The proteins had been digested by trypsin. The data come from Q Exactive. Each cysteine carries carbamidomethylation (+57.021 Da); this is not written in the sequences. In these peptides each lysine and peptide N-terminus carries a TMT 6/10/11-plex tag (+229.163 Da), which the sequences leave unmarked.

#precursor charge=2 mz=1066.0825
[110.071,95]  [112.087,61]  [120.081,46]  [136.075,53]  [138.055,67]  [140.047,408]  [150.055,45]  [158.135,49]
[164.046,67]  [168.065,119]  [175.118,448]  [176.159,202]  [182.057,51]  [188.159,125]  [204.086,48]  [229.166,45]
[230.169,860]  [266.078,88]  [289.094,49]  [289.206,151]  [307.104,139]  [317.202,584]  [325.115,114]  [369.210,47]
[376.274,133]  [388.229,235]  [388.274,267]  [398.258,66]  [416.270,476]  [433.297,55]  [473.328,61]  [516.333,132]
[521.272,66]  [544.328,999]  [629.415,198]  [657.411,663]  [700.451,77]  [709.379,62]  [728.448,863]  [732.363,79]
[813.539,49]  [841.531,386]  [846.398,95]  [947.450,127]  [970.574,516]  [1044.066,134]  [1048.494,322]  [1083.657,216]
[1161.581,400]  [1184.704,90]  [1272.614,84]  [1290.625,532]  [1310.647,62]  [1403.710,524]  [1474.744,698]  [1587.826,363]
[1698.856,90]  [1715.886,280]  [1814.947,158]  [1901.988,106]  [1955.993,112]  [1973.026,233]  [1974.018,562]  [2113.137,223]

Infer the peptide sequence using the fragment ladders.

With a charge of 2+, the precursor at m/z 1066.0825 amounts to 2130.150 Da as a neutral molecule.

y ladder (C-terminus first), start = water + proton (19.018):
y1 175.118: +156.100 = R
y ion 388.229: +213.111 = a gap that fits G + R, or N + V (order open)
y ion 732.363: +344.134 = a gap, left open
y ion 846.398: +114.035 = N
y ion 947.450: +101.052 = T
y ion 1048.494: +101.044 = T
y ion 1161.581: +113.087 = L/I
y ion 1290.625: +129.044 = E
y ion 1403.710: +113.085 = L/I
y ion 1474.744: +71.034 = A
y ion 1587.826: +113.082 = L/I
y ion 1715.886: +128.060 = Q
Delta (MH+ - last y): 415.27 = a gap that fits S + V, after taking off the terminal +229.16 (order open)

Here is the b series, read from the N-terminus and starting from a proton (1.007):
b1 317.202: +316.195 = S with the terminal +229.16
b2 416.270: +99.068 = V
b3 544.328: +128.058 = Q
b4 657.411: +113.083 = L/I
b5 728.448: +71.037 = A
b6 841.531: +113.083 = L/I
b7 970.574: +129.043 = E
b8 1083.657: +113.083 = L/I
b9 1184.704: +101.047 = T

Combined: SVQLALELTTN<gap 344.134><gap 213.111>R. These steps give only the mass of each gap. Mass does not tell L from I, so L stands for either.

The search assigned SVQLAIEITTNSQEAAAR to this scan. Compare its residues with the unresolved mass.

344.134 = SQE (calculated 344.133)
213.111 = AAA (calculated 213.111)
Whole peptide: calculated 2130.148 Da, measured 2130.150.

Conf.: firm
Assignments:
544.328	b3
728.448	b5
230.169	whole tag
1474.744	y14
657.411	b4
317.202	b1
1290.625	y12
1403.710	y13
970.574	b7
416.270	b2
175.118	y1
1161.581	y11
841.531	b6
1587.826	y15
1048.494	y10
1715.886	y16
388.274	a2
388.229	y4
1083.657	b8
629.415	a4
289.206	a1
516.333	a3
947.450	y9
846.398	y8
1184.704	b9
1698.856	y16-NH3
1272.614	y12-H2O
732.363	y7
700.451	a5
398.258	b2-H2O
112.087	imm(R-NH3)
813.539	a6